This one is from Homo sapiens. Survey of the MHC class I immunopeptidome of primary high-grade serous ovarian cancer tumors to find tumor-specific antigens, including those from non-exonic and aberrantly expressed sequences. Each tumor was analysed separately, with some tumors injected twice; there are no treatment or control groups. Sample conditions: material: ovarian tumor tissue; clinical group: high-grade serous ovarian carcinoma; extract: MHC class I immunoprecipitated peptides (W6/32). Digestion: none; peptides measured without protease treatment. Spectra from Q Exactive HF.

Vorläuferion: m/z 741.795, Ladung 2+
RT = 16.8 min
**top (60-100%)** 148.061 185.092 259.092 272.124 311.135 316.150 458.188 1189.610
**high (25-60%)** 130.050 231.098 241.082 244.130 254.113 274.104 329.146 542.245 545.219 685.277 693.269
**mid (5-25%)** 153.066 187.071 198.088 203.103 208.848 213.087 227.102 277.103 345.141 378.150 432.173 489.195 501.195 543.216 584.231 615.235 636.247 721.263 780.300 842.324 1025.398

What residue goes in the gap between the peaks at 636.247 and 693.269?
Between the peaks lies a gap of 57.022, matching glycine (G), for which the residue mass is 57.021.

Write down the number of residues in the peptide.
17 residues long.

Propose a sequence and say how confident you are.
(+42.01)-AASGESGTSGGGGSTEE - 99%

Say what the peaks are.
148.061: y1; 277.103: y2; 378.150: y3; 636.247: y7; 693.269: y8; 780.300: y9; 1025.398: y12; 185.092: b2; 272.124: b3; 329.146: b4; 458.188: b5; 545.219: b6; 130.050: y1-H2O; 259.092: y2-H2O; 254.113: b3-H2O; 311.135: b4-H2O; 584.231: b7-H2O; 685.277: b8-H2O; 244.130: a3; 187.071: int GE; 203.103: int TE-CO; 213.087: int TE-H2O; 231.098: int TE; 274.104: int SGE; 345.141: int ASGE

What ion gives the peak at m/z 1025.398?
m/z 1025.398 represents y12, namely the last 12 residues (SGTSGGGGSTEE), charge 1+.

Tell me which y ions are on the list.
y1, y2, y3, y7, y8, y9 and y12.

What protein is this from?
DnaJ homolog subfamily C member 8 (DNAJC8, O75937), residues 2 to 18.

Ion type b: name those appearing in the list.
b2, b3, b4, b5 and b6.